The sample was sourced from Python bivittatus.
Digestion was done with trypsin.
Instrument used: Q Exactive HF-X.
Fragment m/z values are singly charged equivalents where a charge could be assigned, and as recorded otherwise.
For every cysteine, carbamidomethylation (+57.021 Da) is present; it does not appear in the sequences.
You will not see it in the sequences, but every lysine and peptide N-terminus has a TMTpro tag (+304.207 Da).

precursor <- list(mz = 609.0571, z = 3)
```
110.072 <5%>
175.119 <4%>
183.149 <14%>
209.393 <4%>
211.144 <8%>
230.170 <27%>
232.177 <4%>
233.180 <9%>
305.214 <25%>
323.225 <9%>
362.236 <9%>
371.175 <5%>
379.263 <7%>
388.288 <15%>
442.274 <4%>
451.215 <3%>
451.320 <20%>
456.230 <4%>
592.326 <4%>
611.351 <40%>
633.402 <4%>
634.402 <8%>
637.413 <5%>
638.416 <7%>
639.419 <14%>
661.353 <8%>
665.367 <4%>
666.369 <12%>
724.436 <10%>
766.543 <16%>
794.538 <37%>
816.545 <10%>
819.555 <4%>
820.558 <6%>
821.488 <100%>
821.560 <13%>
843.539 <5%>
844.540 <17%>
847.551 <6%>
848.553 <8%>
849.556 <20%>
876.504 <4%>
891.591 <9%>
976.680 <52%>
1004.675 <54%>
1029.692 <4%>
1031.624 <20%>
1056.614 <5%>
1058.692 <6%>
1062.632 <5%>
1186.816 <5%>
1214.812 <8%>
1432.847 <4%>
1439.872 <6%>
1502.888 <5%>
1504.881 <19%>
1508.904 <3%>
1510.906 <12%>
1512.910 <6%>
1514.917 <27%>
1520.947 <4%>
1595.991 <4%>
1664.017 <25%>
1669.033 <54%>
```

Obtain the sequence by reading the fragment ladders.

A precursor at m/z 609.0571 with charge 3+ means a neutral mass of 1824.149 Da.

y ladder from the C-terminus, baseline water + proton = 19.018:
y1 451.320: +432.302 = K(+304.21)
y2 611.351: +160.031 = C(+57.02)
y3 724.436: +113.085 = L/I
y4 821.488: +97.052 = P
y6 1031.624: +210.136 = maybe L/I + P; order not shown
Delta mass, final y ion to intact peptide (MH+): 793.53 = maybe G + K(+304.21), after taking off the terminal +304.21; order not shown

b ladder, starting at 1.007 for a proton, read from the N-terminus:
b1 362.236: +361.229 = G with the terminal +304.21
b2 794.538: +432.302 = K(+304.21)
b3 891.591: +97.053 = P
b4 1004.675: +113.084 = L/I
b6 1214.812: +210.137 = maybe L/I + P; order not shown
Last b -> MH+ - H2O (whole peptide): 592.33 = maybe C(+57.02) + K(+304.21); order not shown

The peptide GKPIPICK is the match, with a theoretical mass of 1824.148 Da. The masses do not tell L from I, so that choice is not read from the ladders.

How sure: high
Fragment assignments: {"821.49": "y(4)", "1004.68": "b(4)", "976.68": "a(4)", "611.35": "y(2)", "794.54": "b(2)", "305.21": "tag ion", "1031.62": "y(6)", "451.32": "y(1)", "766.54": "a(2)", "724.44": "y(3)", "891.59": "b(3)", "362.24": "b(1)", "1214.81": "b(6)", "1186.82": "a(6)", "371.18": "int(PIC)"}